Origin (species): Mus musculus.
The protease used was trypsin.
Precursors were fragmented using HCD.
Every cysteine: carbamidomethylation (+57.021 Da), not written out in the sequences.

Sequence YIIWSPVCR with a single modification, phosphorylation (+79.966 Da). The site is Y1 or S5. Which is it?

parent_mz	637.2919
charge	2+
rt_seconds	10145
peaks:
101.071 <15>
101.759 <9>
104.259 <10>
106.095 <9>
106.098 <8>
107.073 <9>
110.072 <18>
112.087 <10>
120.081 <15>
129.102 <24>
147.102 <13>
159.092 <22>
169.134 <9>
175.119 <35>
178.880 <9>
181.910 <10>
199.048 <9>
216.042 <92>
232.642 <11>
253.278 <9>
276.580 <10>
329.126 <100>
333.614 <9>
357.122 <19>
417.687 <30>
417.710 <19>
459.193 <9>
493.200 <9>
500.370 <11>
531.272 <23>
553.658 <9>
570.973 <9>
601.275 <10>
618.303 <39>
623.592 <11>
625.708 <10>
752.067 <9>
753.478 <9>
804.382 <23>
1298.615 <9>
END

Y1 is the modified position, so the peptide reads Y(ph)IIWSPVCR. Compatible with b2 at 357.122, y5 at 618.303 and y6 at 804.382: Y1. Not compatible: S5.

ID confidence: high
Marked peaks: 329.126 = a2 | 216.042 = a1 | 618.303 = y5 | 175.119 = y1 | 531.272 = y4 | 804.382 = y6 | 159.092 = Imm-W | 357.122 = b2 | 112.087 = Imm-R-NH3 | 601.275 = y5-NH3